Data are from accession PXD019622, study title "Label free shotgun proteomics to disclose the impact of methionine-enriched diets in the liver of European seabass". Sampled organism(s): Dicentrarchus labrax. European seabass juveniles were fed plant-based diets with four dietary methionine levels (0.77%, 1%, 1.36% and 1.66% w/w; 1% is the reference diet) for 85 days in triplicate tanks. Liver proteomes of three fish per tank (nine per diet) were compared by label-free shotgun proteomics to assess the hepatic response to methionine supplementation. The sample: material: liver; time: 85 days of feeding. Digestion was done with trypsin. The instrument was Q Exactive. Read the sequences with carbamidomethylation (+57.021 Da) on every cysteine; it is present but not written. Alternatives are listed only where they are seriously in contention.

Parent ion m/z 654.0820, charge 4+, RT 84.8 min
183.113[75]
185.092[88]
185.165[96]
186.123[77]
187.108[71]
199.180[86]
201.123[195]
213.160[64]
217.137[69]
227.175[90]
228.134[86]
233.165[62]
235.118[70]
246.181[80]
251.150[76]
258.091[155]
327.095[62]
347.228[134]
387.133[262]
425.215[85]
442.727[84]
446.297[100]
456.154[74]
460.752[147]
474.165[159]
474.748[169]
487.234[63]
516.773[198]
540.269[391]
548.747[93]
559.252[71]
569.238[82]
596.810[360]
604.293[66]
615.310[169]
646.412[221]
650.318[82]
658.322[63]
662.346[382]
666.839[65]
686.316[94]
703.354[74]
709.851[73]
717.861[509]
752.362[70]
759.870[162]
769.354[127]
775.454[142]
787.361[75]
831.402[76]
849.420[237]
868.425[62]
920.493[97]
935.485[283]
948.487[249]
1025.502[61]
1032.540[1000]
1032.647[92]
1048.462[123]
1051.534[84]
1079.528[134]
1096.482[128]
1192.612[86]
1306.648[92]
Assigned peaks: 246.181 -> y2, 347.228 -> y3, 446.297 -> y4, 646.412 -> y6, 775.454 -> y7, 935.485 -> y8, 1032.540 -> y9, 516.773 -> y9++, 201.123 -> b2, 615.310 -> b5, 849.420 -> b7, 425.215 -> b7++, 948.487 -> b8, 474.748 -> b8++, 1079.528 -> b9, 540.269 -> b9++, 1192.612 -> b10, 596.810 -> b10++, 1306.648 -> b11, 717.861 -> b12++, 183.113 -> b2-H2O, 831.402 -> b7-H2O, 920.493 -> a8, 1051.534 -> a9, 185.165 -> int. IV-CO, 213.160 -> int. IV, 228.134 -> int. LN, 235.118 -> int. PH, 258.091 -> int. PC, 387.133 -> int. PCE, 474.165 -> int. PCES, 487.234 -> int. MLNQ, 686.316 -> int. PCESIV
Candidates:
* LSEERPHVMLNQFPCESIVTVK - 99%
Chemical formula: C114H185N31O35S2 | Theoretical neutral mass: 2612.3091 Da | Precursor mass error: -3.9 ppm | Matched intensity: 68% | Backbone bonds with an ion: 15 of 21 | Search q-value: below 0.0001 | Taxon: Dicentrarchus labrax | Observed mass: 2612.299 Da | Residues the ladder does not order: L1-S2, E3-R5, P6-H7, S17-I18, V21-K22